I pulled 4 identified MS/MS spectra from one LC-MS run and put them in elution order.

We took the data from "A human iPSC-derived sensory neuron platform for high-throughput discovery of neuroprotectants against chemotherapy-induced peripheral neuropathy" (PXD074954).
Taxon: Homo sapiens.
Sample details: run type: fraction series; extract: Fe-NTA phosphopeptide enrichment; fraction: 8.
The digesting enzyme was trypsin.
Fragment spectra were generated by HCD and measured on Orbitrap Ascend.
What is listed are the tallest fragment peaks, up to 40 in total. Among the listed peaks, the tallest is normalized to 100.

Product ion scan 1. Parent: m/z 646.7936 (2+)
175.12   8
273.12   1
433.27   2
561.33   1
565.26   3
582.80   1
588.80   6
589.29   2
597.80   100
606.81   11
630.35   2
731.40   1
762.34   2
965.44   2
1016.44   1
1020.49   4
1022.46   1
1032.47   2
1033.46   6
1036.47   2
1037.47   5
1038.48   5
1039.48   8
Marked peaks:
ion	m/z
y1	175.12
y2-17	273.12
b1	433.27
b2	561.33
y5	565.26
prec-98(2+)	597.80
b3-98	630.35
b4-98	731.40
y7-98	762.34
b7-98	1020.49
Shortlist:
1. [+304.2071]-QQS[+79.9663]TSSDR, 95%

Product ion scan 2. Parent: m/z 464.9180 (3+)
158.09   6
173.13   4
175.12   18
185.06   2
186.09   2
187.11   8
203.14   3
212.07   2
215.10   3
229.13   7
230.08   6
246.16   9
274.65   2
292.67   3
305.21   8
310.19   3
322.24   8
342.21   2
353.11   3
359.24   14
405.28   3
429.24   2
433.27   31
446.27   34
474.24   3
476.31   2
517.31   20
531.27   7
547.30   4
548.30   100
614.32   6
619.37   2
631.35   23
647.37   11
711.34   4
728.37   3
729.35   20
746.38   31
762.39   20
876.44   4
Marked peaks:
ion	m/z
y1-17	158.09
y1	175.12
internal-NA	186.09
internal-DV-28	187.11
internal-DV	215.10
y2-17	229.13
internal-DN	230.08
y2	246.16
tag ion	305.21
y3-17	342.21
y3	359.24
a1	405.28
y4-17	429.24
b1	433.27
y4	446.27
y5	517.31
b2-17	531.27
b2	548.30
y6-17	614.32
a3	619.37
y6	631.35
b3	647.37
y7-18	728.37
y7-17	729.35
y7	746.38
b4	762.39
b5	876.44
Shortlist:
1. [+304.2071]-QDVDNASLAR, 99%

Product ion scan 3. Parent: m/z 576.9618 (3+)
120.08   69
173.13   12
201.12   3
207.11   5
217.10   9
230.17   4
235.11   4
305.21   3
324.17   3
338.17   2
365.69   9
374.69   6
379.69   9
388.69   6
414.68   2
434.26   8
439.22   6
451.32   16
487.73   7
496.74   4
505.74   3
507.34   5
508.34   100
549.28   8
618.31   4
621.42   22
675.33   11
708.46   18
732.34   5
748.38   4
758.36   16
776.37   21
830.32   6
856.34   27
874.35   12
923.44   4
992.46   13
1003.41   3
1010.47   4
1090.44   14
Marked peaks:
ion	m/z
imm. F	120.08
internal-SL-28	173.13
internal-SL	201.12
internal-FS-28	207.11
internal-FS-18	217.10
internal-FS	235.11
tag ion	305.21
b1	434.26
y1	451.32
y2	508.34
b2	549.28
b3-98	618.31
y3	621.42
b4-98	675.33
y4	708.46
b5-98	776.37
b5-18	856.34
b5	874.35
b6-98	923.44
b6-18	1003.41
b7-98	1010.47
b7-18	1090.44
Shortlist:
1. [+304.2071]-EDS[+79.9663]GTFSLGK[+304.2071], 99%

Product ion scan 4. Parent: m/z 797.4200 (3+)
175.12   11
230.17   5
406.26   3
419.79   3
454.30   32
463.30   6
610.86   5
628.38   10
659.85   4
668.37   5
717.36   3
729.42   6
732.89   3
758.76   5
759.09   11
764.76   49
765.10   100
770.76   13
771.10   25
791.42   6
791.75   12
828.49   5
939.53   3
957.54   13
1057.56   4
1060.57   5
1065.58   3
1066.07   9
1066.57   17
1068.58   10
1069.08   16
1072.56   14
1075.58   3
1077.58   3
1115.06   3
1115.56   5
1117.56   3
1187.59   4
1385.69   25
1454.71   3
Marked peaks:
ion	m/z
y1	175.12
b1	406.26
b2(2+)	419.79
b3-98(2+)	454.30
b6-98(2+)	610.86
y6	628.38
b6(2+)	659.85
b7-98(2+)	668.37
b7(2+)	717.36
y7	729.42
b8-98(2+)	732.89
prec-98(3+)	764.76
prec-98(3+) M+1	765.10
prec-18(3+)	791.42
prec-17(3+)	791.75
y8	828.49
y9-18	939.53
y9	957.54
y10	1072.56
y11	1187.59
y13	1385.69
y14-98	1454.71
Shortlist:
1. [+304.2071]-TK[+304.2071]S[+79.9663]PTDDEVTPSAVVR, 98%